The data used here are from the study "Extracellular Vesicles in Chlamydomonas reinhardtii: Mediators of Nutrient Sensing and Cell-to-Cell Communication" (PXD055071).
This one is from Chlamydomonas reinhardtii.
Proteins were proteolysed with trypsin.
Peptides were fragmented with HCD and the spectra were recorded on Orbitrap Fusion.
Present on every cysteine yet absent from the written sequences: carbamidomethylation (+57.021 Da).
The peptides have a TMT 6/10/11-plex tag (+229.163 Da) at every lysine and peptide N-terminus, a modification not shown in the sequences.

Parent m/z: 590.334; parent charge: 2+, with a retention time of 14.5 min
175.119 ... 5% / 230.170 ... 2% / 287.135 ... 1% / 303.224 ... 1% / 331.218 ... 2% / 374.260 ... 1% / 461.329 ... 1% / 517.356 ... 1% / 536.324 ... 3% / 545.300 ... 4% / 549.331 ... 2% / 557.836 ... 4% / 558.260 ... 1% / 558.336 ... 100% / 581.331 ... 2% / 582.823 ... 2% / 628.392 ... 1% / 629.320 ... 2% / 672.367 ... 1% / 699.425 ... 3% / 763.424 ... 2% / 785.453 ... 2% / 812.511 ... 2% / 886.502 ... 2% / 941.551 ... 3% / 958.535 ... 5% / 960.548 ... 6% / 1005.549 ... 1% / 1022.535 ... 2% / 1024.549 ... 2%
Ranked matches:
* TLTM[+15.9949]AIER - 90%
PTMs: oxidation on M4
Molecular formula: C47[13C]4H91N12[15N]O16S
Calculated mass: 1178.6532 Da
Order not shown by the fragments: L2-A5, I6-E7
Fragment annotation:
precursor-64^2+ 558.34
y_1 175.12
b_5-64 699.43
b_7-64 941.55
b_5 763.42
b_6-64 812.51
whole tag 230.17
y_7-64 785.45
b_1 331.22
precursor-18^2+ 581.33
y_6-64 672.37
b_7 1005.55
y_2-17 287.14
a_3 517.36
a_1 303.22